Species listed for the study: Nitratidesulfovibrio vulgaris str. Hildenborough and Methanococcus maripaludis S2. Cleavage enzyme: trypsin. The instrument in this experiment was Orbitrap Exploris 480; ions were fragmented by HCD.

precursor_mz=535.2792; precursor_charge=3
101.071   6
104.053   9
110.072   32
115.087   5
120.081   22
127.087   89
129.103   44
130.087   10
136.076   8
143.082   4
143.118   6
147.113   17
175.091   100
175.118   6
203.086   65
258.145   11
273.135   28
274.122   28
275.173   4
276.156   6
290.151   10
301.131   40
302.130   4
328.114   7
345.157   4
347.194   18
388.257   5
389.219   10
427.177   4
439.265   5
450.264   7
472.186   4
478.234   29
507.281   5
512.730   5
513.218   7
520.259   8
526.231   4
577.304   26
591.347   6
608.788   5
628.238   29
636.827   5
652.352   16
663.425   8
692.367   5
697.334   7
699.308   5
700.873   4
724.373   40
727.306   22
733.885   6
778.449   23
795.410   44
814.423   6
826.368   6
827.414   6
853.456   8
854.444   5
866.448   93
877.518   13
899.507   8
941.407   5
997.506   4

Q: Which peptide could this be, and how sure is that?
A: HYPDDVVDKFIQK [0.99]

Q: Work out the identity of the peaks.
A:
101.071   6 [imm. Q]
104.053   9 [?]
110.072   32 [imm. H]
115.087   5 [?]
120.081   22 [imm. F]
127.087   89 [?]
129.103   44 [y1-H2O]
130.087   10 [y1-NH3]
136.076   8 [imm. Y]
143.082   4 [?]
143.118   6 [?]
147.113   17 [y1]
175.091   100 [?]
175.118   6 [?]
203.086   65 [?]
258.145   11 [y2-NH3]
273.135   28 [a2]
274.122   28 [?]
275.173   4 [y2]
276.156   6 [?]
290.151   10 [?]
301.131   40 [b2]
302.130   4 [?]
328.114   7 [PDD internal]
345.157   4 [?]
347.194   18 [?]
388.257   5 [y3]
389.219   10 [FIQ internal]
427.177   4 [?]
439.265   5 [y7++]
450.264   7 [?]
472.186   4 [?]
478.234   29 [?]
507.281   5 [?]
512.730   5 [?]
513.218   7 [?]
520.259   8 [?]
526.231   4 [?]
577.304   26 [?]
591.347   6 [?]
608.788   5 [b10++]
628.238   29 [b5]
636.827   5 [?]
652.352   16 [y11++]
663.425   8 [y5]
692.367   5 [?]
697.334   7 [?]
699.308   5 [a6]
700.873   4 [?]
724.373   40 [?]
727.306   22 [b6]
733.885   6 [y12++]
778.449   23 [y6]
795.410   44 [?]
814.423   6 [?]
826.368   6 [b7]
827.414   6 [?]
853.456   8 [?]
854.444   5 [?]
866.448   93 [?]
877.518   13 [y7]
899.507   8 [?]
941.407   5 [b8]
997.506   4 [?]
Probably mixed in: AMAAFVMAEK (2+), giving 203.09 = b2, 274.12 = b3, 276.16 = y2, 347.19 = y3, 478.23 = y4, 577.30 = y5, 724.37 = y6, 795.41 = y7, 866.45 = y8